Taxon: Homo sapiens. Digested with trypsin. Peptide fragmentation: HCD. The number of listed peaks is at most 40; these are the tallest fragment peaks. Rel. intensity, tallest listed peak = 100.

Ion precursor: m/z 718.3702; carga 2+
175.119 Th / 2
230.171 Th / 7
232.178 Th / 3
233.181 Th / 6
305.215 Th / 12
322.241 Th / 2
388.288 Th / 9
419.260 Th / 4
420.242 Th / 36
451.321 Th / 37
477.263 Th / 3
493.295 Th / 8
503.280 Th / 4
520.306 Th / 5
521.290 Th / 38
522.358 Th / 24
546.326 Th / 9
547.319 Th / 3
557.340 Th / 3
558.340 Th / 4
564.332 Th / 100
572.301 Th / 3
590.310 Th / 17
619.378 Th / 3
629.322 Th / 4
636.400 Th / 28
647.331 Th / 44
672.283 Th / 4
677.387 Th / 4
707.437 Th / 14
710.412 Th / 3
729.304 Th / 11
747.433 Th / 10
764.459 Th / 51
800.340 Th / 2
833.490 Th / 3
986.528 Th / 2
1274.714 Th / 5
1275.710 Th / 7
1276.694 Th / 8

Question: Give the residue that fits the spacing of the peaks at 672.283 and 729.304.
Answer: Peak-to-peak difference 57.021; matches glycine (G), residue mass 57.021.

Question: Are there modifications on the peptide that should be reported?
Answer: Yes. Modification entry: a TMTpro tag on the N-terminus, trioxidation on C3 and a TMTpro tag on K8.

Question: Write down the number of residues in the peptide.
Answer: Its length is 8 residues.

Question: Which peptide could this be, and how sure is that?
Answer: (+304.21)-DTC(+47.98)GANAK(+304.21)
P(correct): 0.90

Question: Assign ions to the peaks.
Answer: 451.32 -> y1 | 522.36 -> y2 | 636.40 -> y3 | 707.44 -> y4 | 764.46 -> y5 | 420.24 -> b1 | 521.29 -> b2 | 672.28 -> b3 | 729.30 -> b4 | 800.34 -> b5 | 619.38 -> y3-NH3 | 747.43 -> y5-NH3 | 503.28 -> b2-H2O | 493.30 -> a2 | 305.22 -> intact tag

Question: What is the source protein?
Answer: Barrier-to-autointegration factor (BANF1, O75531), residues 65 to 72.

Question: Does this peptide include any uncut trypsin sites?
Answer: Zero missed sites.

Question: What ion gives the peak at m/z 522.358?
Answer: m/z 522.358 is identified as y2, representing the last 2 residues (AK), charge 1+.